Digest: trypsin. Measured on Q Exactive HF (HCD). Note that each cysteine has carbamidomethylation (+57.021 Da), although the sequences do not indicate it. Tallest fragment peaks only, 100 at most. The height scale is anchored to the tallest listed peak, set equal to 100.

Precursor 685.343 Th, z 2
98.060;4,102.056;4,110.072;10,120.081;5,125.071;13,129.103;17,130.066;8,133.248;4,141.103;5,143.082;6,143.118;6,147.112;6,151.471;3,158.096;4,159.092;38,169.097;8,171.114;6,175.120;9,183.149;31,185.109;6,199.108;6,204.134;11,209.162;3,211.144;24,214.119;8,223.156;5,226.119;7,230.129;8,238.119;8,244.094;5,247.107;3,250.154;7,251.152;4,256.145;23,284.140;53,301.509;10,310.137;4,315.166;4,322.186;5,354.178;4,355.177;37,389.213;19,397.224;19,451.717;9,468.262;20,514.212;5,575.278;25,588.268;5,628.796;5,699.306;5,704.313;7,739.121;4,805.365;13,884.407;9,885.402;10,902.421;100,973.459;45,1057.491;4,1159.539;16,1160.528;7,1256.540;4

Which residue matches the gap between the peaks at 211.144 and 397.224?
Observed 186.080, residue mass 186.079, matched to tryptophan (W).

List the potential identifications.
LPWAPTEGEGQGK
Conf.: 0.99

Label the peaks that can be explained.
m/z 102.06: E immonium
m/z 129.10: y_1-H2O
m/z 141.10: internal-AP-CO
m/z 147.11: y_1
m/z 159.09: W immonium
m/z 169.10: internal-AP
m/z 171.11: internal-PT-CO
m/z 183.15: a_2
m/z 199.11: internal-PT
m/z 204.13: y_2
m/z 211.14: b_2
m/z 244.09: internal-GEG
m/z 256.15: internal-PW-CO
m/z 284.14: internal-PW
m/z 315.17: y_3-NH3
m/z 355.18: internal-PWA
m/z 389.21: y_4
m/z 397.22: b_3
m/z 451.72: y_9 2+
m/z 468.26: b_4
m/z 514.21: internal-PTEGE
m/z 575.28: y_6
m/z 628.80: y_12 2+
m/z 704.31: y_7
m/z 805.37: y_8
m/z 884.41: y_9-H2O
m/z 885.40: y_9-NH3
m/z 902.42: y_9
m/z 973.46: y_10
m/z 1159.54: y_11

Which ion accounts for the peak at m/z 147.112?
m/z 147.112: y_1, the last residue (K), charge 1+.

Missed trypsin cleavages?
Count: 0.